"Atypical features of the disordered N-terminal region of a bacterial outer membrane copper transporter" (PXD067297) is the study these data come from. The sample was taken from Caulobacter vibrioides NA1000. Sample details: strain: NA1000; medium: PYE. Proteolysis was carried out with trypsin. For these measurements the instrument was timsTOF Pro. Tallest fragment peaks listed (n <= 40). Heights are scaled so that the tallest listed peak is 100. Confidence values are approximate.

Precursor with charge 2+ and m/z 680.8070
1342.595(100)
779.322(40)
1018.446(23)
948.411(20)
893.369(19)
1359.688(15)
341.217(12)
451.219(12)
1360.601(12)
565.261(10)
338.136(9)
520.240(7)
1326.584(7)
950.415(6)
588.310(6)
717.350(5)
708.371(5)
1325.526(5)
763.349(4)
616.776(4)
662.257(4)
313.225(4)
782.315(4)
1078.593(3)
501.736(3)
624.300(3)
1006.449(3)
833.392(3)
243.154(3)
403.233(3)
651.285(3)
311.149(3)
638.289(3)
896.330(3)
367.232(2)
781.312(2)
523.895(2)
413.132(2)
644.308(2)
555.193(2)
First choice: QPELNPSSDMDK
Estimated confidence: highly likely, 90%
Alternatives: none found
Elemental formula: C55H89N15O23S
Calculated monoisotopic mass: 1359.5976 Da
Mass error: +1.3 ppm
Matched intensity: 30%
Bonds covered: 4 of 11
Protein: Trigger factor (tig, B8GX17)
Location: 89-100
Species: Caulobacter vibrioides
Neutral mass: 1359.599 Da
Peak labels: 779.322 is y7+; 893.369 is y8+; 1006.449 is y9+; 616.776 is y11++; 338.136 is b3-NH3+; 451.219 is b4-NH3+; 565.261 is b5-NH3+; 950.415 is b9-H2O+; 1360.601 is parent+